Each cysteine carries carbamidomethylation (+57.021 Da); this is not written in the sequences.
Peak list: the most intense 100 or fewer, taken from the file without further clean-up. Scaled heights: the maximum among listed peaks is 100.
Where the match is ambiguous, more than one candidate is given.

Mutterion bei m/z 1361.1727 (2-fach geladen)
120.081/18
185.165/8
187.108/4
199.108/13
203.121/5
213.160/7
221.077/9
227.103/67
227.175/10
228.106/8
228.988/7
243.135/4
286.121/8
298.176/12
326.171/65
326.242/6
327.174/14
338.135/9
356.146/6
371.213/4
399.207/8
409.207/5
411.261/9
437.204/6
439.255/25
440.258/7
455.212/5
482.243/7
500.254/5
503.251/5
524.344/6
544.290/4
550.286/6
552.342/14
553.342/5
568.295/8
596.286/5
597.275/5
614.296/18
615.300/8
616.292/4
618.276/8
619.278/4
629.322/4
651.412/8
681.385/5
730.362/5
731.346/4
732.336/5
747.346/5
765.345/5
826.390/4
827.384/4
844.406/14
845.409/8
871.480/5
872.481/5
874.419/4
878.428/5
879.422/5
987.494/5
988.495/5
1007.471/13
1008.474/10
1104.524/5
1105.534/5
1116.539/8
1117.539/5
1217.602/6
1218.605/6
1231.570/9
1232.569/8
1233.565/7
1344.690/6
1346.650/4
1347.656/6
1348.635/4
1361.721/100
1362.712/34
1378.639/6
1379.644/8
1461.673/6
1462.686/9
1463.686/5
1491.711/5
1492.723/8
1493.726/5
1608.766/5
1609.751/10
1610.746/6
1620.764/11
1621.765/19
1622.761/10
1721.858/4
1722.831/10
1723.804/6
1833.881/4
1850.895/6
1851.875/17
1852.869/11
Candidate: MVPGMLTNPYLEDFIEPEVLLVSD (0.90)
Mods: none
Chemical formula: C124H193N25O39S2
Theoretical neutral mass: 2720.3329 Da
Explained intensity: 15%
Cleavages seen: 10 of 23
Neutral mass: 2720.331 Da
Cleavage: one end was not made by the enzyme
Matched peaks: 120.081 is imm. F, 203.121 is a2, 221.077 is y2, 629.322 is b6, 730.362 is b7, 826.390 is b8-H2O, 827.384 is b8-NH3, 844.406 is b8, 845.409 is b8 isotope, 871.480 is y8, 872.481 is y8 isotope, 1104.524 is b10, 1105.534 is b10 isotope, 1217.602 is b11, 1218.605 is b11 isotope, 1346.650 is b12, 1347.656 is b12 isotope, 1461.673 is b13, 1462.686 is b13 isotope, 1463.686 is b13 2nd isotope, 1608.766 is b14, 1850.895 is b16

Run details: Digested with trypsin. Instrument: Orbitrap Exploris 480; fragmentation: HCD.